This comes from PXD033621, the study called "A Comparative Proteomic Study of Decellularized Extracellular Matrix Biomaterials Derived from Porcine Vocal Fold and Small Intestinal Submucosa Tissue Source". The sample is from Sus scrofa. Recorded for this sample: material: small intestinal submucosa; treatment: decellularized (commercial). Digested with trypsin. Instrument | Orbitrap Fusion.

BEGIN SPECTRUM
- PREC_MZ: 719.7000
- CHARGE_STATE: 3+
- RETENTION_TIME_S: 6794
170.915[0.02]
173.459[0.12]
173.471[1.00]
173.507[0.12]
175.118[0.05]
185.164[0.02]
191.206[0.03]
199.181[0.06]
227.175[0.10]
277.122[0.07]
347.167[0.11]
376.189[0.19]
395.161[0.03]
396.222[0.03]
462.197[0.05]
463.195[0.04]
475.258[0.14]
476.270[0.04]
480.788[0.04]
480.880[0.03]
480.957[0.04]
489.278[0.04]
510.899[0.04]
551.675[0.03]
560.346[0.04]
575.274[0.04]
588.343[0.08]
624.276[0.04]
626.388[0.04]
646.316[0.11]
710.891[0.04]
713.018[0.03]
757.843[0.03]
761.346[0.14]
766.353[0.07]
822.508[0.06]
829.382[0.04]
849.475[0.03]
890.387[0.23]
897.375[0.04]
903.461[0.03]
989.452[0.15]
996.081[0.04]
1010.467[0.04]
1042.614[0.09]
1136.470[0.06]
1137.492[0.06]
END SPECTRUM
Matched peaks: 890.39 (y8); 989.45 (y9); 761.35 (y7); 347.17 (y3); 646.32 (y6); 227.18 (b2); 766.35 (y14^2); 199.18 (a2); 822.51 (b8); 1136.47 (y10); 462.20 (y4); 175.12 (y1); 575.27 (y5); 626.39 (b6); 757.84 (y14-NH3^2); 396.22 (internal-PVAQ)
Peptide call: ILLQGTPVAQM(+15.99)VEDAIDGDR (99%)
Modifications: oxidation on M11
Calculated mass: 2156.0783 Da
Precursor error: -0.1 ppm
Matched intensity: 33%
Cleavages seen: 12 of 19
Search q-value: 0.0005